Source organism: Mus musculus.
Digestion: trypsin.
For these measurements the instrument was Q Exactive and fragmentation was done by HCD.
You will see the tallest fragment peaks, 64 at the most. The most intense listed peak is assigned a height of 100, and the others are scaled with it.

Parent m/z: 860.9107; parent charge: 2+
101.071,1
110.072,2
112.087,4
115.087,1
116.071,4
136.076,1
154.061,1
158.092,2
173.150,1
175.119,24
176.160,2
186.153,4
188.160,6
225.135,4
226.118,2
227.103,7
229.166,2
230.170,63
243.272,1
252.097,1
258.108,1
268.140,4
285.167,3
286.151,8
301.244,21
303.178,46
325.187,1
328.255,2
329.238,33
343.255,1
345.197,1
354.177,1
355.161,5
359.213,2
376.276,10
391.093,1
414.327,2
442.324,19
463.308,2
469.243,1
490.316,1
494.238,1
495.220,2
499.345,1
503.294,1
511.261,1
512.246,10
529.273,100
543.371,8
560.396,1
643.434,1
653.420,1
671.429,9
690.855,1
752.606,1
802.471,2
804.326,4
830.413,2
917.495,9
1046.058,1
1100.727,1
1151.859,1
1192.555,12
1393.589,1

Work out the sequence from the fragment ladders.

Converting the precursor at m/z 860.9107 (2+) to neutral mass gives 1719.807 Da.

y ions, from the C-terminus, starting at water plus a proton (19.018):
y1 175.119: +156.101 = R
y2 303.178: +128.059 = Q
y4 529.273: +226.095 = a gap, perhaps E + P
y6 804.326: +275.053 = a gap, perhaps C(+57.02) + D
From the last y ion to the intact peptide (MH+): 916.49 = an unresolved gap

We read the b series from the N-terminus, starting from a proton (1.007):
b1 329.238: +328.231 = V with the terminal +229.16
b2 442.324: +113.086 = L/I
b3 543.371: +101.047 = T
b4 671.429: +128.058 = Q
b5 802.471: +131.042 = M
b6 917.495: +115.024 = D
b8 1192.555: +275.060 = a gap, perhaps C(+57.02) + D

So far the sequence reads (+229.16)-VLTQMD<275.060><226.095>QR, with masses in place of the unread parts. Any L could be I.

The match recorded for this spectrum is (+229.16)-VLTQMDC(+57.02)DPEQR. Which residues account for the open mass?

275.060 Da is C(+57.02)D, whose residues add up to 275.058.
226.095 Da is PE, whose residues add up to 226.095.
Whole peptide: calculated 1719.812 Da, measured 1719.807.

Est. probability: 99%
Peaks accounted for:
175.119: y(1)
303.178: y(2)
529.273: y(4)
804.326: y(6)
329.238: b(1)
442.324: b(2)
543.371: b(3)
671.429: b(4)
802.471: b(5)
917.495: b(6)
1192.555: b(8)
158.092: y(1)-NH3
285.167: y(2)-H2O
286.151: y(2)-NH3
511.261: y(4)-H2O
512.246: y(4)-NH3
653.420: b(4)-H2O
301.244: a(1)
414.327: a(2)
643.434: a(4)
227.103: int. PE
258.108: int. EQ
355.161: int. PEQ
391.093: int. DC(+57.02)D
101.071: imm. Q
112.087: imm. R-NH3
230.170: intact tag